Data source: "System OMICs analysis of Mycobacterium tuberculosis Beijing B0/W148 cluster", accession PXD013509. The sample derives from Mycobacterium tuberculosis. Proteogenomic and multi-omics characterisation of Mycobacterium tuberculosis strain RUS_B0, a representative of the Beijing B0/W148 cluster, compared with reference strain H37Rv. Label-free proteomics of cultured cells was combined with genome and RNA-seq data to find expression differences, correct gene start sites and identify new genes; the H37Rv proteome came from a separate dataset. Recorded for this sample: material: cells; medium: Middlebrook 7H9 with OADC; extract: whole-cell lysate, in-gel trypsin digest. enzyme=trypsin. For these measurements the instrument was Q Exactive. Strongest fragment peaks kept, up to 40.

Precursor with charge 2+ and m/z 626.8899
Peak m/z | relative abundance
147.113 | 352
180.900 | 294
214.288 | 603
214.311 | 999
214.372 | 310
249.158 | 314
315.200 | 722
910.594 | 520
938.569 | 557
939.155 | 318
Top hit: RLQLQVSLPAK
Posterior probability: 0.60
Other contenders: other, probability 0.40
Neutral mass: 1251.765 Da
Peak assignments: y3+ at 315.20 | b8+ at 938.57 | y1+ at 147.11 | y5-H2O++ at 249.16